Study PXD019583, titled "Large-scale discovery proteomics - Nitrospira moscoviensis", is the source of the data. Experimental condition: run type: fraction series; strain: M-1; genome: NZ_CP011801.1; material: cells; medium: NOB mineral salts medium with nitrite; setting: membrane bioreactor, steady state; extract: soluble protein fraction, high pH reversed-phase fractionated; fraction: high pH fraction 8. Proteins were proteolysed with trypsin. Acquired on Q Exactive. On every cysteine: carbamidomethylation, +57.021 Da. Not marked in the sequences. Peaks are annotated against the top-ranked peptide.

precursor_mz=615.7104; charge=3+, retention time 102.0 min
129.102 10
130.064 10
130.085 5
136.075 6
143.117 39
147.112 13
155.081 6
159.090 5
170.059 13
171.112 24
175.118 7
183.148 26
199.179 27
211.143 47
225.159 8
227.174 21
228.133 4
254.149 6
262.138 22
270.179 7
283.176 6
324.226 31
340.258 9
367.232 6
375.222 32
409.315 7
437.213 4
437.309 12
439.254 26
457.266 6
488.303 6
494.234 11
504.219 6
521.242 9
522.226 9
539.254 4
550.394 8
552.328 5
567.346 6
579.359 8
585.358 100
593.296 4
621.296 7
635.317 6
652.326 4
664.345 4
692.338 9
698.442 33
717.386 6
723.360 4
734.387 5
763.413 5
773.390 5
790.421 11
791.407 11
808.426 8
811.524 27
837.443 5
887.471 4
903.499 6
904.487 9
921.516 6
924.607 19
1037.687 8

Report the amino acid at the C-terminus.
K (lysine).

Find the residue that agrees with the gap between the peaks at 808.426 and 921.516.
Gap 113.090: leucine or isoleucine (L/I), residue mass 113.084.

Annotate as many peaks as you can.
129.10: y1-H2O, 130.09: y1-NH3, 143.12: a2, 147.11: y1, 155.08: int. GP, 171.11: b2, 183.15: int. LP-CO, 199.18: int. II-CO, 211.14: int. LP, 227.17: int. II, 254.15: int. PGV, 262.14: y2, 270.18: b3, 324.23: int. LLP, 340.26: int. IIL, 367.23: int. PGVI, 375.22: y3, 437.31: int. ILLP, 439.25: int. PLID, 488.30: y4, 567.35: y5-H2O, 585.36: y5, 635.32: b8-NH3, 692.34: b9-NH3, 698.44: y6, 790.42: b10-H2O, 791.41: b10-NH3, 808.43: b10, 811.52: y7, 903.50: b11-H2O, 904.49: b11-NH3, 921.52: b11, 924.61: y8, 1037.69: y9

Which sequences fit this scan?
{"GLVGGNGPGVIILLPLIDK": "99%"}

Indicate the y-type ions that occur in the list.
y1, y2, y3, y4, y5, y6, y7, y8 and y9.